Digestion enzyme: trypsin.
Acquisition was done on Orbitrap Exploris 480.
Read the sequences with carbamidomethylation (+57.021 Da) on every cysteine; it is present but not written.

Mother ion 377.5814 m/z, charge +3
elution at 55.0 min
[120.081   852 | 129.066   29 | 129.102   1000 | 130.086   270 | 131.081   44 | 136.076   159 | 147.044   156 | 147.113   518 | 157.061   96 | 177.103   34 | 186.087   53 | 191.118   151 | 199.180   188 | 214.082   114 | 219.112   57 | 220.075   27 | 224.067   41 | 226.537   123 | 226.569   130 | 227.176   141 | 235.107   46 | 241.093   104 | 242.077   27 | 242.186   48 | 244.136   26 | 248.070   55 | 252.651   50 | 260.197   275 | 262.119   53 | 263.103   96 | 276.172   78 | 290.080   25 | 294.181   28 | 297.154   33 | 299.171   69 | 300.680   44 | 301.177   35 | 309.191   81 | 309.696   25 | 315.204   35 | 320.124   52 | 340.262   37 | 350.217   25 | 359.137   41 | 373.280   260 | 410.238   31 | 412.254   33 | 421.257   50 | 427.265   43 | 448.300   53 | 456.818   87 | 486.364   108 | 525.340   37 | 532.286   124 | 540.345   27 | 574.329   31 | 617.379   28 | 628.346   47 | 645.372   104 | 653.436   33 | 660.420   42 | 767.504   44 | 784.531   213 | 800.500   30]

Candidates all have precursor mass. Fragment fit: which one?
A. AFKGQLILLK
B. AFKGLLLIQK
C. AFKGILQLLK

The answer is A.

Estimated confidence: 0.99
Peak annotations: [(129.10, "y1-18"), (120.08, "imm. F"), (147.11, "y1"), (260.20, "y2"), (130.09, "y1-17"), (373.28, "y3"), (784.53, "y7"), (199.18, "internal-LI-28"), (191.12, "a2"), (227.18, "internal-LI"), (532.29, "b5"), (486.36, "y4"), (645.37, "b6"), (456.82, "y8^2"), (276.17, "internal-FK"), (299.17, "internal-GQL"), (219.11, "b2"), (186.09, "internal-GQ"), (448.30, "y8-17^2"), (242.19, "y2-18"), (628.35, "b6-17"), (767.50, "y7-17"), (427.27, "b8-18^2"), (340.26, "internal-LIL"), (412.25, "internal-GQLI"), (617.38, "a6")]